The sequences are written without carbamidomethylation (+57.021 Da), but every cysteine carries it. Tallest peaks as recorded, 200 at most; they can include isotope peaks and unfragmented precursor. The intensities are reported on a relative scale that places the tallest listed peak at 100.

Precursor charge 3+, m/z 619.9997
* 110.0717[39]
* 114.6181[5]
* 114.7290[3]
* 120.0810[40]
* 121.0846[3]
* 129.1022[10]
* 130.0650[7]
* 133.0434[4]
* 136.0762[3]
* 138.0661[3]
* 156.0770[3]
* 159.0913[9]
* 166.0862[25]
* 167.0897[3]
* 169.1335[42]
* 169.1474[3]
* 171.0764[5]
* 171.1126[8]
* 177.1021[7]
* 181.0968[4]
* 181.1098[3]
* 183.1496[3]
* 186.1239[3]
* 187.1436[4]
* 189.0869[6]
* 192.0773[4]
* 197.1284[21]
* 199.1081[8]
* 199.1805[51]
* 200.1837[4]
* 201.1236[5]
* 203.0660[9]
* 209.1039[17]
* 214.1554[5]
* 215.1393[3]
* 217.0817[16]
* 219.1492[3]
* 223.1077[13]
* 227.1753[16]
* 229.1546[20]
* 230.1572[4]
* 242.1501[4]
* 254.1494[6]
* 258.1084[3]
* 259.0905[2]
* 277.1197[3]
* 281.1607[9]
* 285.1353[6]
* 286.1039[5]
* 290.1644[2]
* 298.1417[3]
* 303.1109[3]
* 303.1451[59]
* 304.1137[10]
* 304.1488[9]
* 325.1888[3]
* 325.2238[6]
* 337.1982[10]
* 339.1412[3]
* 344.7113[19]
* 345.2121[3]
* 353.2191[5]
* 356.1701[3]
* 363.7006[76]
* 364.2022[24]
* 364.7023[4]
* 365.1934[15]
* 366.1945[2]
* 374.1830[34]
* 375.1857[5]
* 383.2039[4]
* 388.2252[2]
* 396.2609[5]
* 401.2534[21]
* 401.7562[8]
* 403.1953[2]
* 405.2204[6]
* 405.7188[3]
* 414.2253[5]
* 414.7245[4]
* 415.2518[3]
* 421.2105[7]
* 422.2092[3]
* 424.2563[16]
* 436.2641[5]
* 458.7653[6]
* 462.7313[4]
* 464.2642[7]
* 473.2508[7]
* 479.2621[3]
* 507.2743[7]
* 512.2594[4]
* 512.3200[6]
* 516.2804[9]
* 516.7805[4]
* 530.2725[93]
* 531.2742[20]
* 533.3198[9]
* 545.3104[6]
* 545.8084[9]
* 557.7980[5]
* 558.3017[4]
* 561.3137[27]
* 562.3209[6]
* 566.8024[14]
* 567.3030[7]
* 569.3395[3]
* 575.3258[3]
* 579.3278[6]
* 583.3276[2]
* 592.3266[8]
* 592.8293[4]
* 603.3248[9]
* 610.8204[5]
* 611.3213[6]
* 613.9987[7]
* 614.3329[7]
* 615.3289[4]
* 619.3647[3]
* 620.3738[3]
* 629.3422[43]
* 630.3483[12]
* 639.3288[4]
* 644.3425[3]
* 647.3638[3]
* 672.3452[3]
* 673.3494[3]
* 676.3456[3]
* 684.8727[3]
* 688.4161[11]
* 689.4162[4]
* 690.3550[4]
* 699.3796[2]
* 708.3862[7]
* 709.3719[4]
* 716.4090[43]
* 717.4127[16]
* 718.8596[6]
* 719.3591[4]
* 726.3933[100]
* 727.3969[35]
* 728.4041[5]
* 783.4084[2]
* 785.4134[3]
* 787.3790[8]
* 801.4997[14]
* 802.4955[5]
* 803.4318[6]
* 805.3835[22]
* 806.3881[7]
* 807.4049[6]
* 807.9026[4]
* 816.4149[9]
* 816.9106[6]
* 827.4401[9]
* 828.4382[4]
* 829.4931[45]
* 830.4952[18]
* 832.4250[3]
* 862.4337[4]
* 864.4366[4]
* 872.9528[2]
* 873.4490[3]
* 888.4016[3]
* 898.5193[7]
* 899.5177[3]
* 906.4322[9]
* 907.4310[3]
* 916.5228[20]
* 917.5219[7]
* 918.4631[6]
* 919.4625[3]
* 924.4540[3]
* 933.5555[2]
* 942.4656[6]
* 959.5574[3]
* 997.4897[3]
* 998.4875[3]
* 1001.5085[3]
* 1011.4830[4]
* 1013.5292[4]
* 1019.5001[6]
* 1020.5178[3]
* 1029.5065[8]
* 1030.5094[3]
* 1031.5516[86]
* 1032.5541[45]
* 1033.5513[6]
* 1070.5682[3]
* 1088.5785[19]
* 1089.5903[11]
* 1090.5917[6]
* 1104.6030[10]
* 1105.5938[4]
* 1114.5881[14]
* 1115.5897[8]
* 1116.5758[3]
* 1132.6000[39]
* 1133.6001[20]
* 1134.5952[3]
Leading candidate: LIERGFLSDTPVGVAHF - 0.99
Modified residues: none
Mass error: -0.7 ppm
Matched intensity: 74%
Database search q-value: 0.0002
Taxon: Homo sapiens
Peak labels:
mz,ion
110.0717,Imm-H
120.0810,Imm-F
121.0846,Imm-F isotope
166.0862,y1
167.0897,y1 isotope
169.1335,int. PV-CO
171.1126,int. VA
181.0968,int. TP-H2O
181.1098,int. AH-CO
189.0869,int. DT-CO
197.1284,int. PV
199.1081,int. TP
199.1805,a2
200.1837,a2 isotope
201.1236,int. LS
203.0660,int. SD
209.1039,int. AH
217.0817,int. DT
227.1753,b2
254.1494,int. PVG
285.1353,y2-H2O
286.1039,int. SDT-H2O
303.1451,y2
304.1137,int. SDT
304.1488,y2 isotope
353.2191,int. PVGV
356.1701,y3-H2O
363.7006,y7++
364.2022,y7++ isotope
364.7023,y7++ 2nd isotope
365.1934,int. GVAH
366.1945,int. GVAH isotope
374.1830,y3
375.1857,y3 isotope
405.2204,y8-H2O++
405.7188,y8-H2O++ isotope
414.2253,y8++
414.7245,y8++ isotope
415.2518,b7++
424.2563,int. PVGVA
458.7653,b8++
462.7313,y9-H2O++
473.2508,y4
507.2743,b9-H2O++
512.3200,b4
516.2804,b9++
516.7805,b9++ isotope
530.2725,y5
531.2742,y5 isotope
557.7980,b10-H2O++
558.3017,b10-H2O++ isotope
561.3137,int. PVGVAH
562.3209,int. PVGVAH isotope
566.8024,b10++
567.3030,b10++ isotope
569.3395,b5
613.9987,p-H2O+++
614.3329,p-H2O+++ isotope
615.3289,b11++
629.3422,y6
630.3483,y6 isotope
688.4161,a6
689.4162,a6 isotope
699.3796,b6-NH3
716.4090,b6
717.4127,b6 isotope
726.3933,y7
727.3969,y7 isotope
728.4041,y7 2nd isotope
801.4997,a7
807.4049,y15-H2O++
807.9026,y15-H2O++ isotope
816.4149,y15++
816.9106,y15++ isotope
827.4401,y8
828.4382,y8 isotope
829.4931,b7
830.4952,b7 isotope
864.4366,y16-NH3++
872.9528,y16++
873.4490,y16++ isotope
898.5193,b8-H2O
899.5177,b8-H2O isotope
916.5228,b8
917.5219,b8 isotope
924.4540,y9-H2O
942.4656,y9
1011.4830,y10-H2O
1029.5065,y10
1030.5094,y10 isotope
1031.5516,b9
1032.5541,b9 isotope
1033.5513,b9 2nd isotope
1104.6030,a10
1114.5881,b10-H2O
1115.5897,b10-H2O isotope
1132.6000,b10
1133.6001,b10 isotope
1134.5952,b10 2nd isotope

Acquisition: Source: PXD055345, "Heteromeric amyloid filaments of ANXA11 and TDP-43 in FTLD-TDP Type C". Sample: Homo sapiens. Conditions of this sample: material: prefrontal cortex, sarkosyl-insoluble filament extract; clinical group: FTLD-TDP type C; extract: sarkosyl-insoluble, chymotrypsin digest; fraction: 3. Proteins were proteolysed with chymotrypsin. Acquisition details: instrument Q Exactive Plus, fragmentation HCD.